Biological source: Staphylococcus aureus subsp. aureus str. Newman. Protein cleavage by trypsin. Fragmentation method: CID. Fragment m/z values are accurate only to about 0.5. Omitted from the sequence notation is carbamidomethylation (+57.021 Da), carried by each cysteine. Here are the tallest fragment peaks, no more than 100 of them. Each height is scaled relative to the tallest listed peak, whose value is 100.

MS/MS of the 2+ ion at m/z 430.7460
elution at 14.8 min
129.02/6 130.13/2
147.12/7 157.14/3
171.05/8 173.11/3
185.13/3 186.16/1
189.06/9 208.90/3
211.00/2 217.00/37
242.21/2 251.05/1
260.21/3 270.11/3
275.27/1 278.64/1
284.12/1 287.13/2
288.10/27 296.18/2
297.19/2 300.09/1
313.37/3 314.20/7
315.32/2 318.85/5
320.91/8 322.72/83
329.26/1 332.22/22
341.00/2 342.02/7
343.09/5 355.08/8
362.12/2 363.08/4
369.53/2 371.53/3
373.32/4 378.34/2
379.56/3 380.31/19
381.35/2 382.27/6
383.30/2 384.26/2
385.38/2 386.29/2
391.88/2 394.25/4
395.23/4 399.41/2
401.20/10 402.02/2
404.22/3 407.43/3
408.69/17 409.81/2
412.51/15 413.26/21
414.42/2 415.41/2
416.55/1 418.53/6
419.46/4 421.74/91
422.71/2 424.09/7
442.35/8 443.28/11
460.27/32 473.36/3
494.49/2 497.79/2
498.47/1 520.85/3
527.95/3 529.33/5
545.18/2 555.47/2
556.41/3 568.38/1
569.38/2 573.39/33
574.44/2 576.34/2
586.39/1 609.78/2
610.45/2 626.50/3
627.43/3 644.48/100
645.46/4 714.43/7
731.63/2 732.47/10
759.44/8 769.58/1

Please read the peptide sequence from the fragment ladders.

Neutral precursor mass: 859.477 Da, from m/z 430.7460 at charge 2+.

y series, read from the C-terminus, beginning at water plus a proton (19.018):
y1 147.12: +128.10 = K/Q
y3 332.22: +185.10 = a gap that could be A + N, or G + K/Q
y4 460.27: +128.05 = K/Q
y5 573.39: +113.12 = L/I
y6 644.48: +71.09 = A
y7 759.44: +114.96 = D
From: last y ion; to: whole peptide (MH+); difference: 101.04 = T

Starting from a proton (1.007), the b series reads from the N-terminus:
b2 217.00: +215.99 = a gap that could be D + T, or E + S
b3 288.10: +71.10 = A
b4 401.20: +113.10 = L/I
b5 529.33: +128.13 = K/Q
b7 714.43: +185.10 = a gap that could be A + N, or G + K/Q
From the final b ion to the full peptide (MH+, water subtracted): 128.04 = K/Q

These singly charged ions give only part of the sequence: TDAL(K/Q)[185.10](K/Q). Leu and Ile weigh the same, so both are written L.

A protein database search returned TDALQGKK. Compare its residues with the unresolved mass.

- GK: calculated 185.116, observed 185.10
The whole peptide comes to 859.476 Da, against 859.477 measured.

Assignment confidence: very strong
Assignments: {"644.48": "y6+", "421.74": "parent-H2O++", "322.72": "y6++", "217.00": "b2+", "573.39": "y5+", "460.27": "y4+", "288.10": "b3+", "332.22": "y3+", "380.31": "y7++", "443.28": "y4-NH3+", "401.20": "b4+", "189.06": "a2+", "759.44": "y7+", "147.12": "y1+", "314.20": "y3-H2O+", "714.43": "b7+", "529.33": "b5+", "645.46": "y6+ M+1", "270.11": "b3-H2O+", "260.21": "a3+", "402.02": "b4+ M+1", "574.44": "y5+ M+1"}